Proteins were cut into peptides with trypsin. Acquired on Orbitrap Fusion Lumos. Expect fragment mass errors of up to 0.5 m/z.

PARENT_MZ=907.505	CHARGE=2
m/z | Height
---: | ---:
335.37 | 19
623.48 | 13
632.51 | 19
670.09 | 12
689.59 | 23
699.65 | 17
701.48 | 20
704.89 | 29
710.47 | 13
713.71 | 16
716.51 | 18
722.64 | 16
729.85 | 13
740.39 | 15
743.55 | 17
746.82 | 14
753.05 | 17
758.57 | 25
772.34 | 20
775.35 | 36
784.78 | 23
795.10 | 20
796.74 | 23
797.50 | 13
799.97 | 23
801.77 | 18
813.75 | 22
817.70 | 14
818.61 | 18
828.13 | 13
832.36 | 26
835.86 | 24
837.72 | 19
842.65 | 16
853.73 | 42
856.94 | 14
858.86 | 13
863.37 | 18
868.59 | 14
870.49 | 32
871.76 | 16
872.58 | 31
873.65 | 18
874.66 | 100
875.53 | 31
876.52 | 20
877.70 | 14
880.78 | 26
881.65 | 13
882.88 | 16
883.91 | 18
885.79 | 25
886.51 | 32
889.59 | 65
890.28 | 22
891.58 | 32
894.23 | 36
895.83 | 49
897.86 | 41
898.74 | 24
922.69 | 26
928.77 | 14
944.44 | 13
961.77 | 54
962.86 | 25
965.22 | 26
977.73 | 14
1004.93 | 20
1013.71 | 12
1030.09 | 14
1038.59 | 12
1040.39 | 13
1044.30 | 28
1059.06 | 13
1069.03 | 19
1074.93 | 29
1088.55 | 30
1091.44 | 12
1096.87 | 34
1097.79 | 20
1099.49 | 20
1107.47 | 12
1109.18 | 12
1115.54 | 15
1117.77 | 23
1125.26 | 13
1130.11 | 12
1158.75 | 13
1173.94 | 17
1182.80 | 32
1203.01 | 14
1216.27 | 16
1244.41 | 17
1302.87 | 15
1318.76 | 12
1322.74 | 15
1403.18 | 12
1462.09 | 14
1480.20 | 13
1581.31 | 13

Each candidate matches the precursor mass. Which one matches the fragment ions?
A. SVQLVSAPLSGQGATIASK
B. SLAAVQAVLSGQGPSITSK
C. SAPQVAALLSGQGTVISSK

SLAAVQAVLSGQGPSITSK, option B.

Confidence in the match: 0.99
What each peak is: y3+ (335.37); y6+ (632.51); y7+ (689.59); y8+ (817.70); y9+ (874.66); y10+ (961.77); y12+ (1173.94); y16++ (772.34); b9+ (853.73); b13+ (1182.80); b8-H2O+ (722.64); b10-H2O+ (922.69); b16-H2O+ (1462.09); y9+ iso1 (875.53); y10+ iso1 (962.86)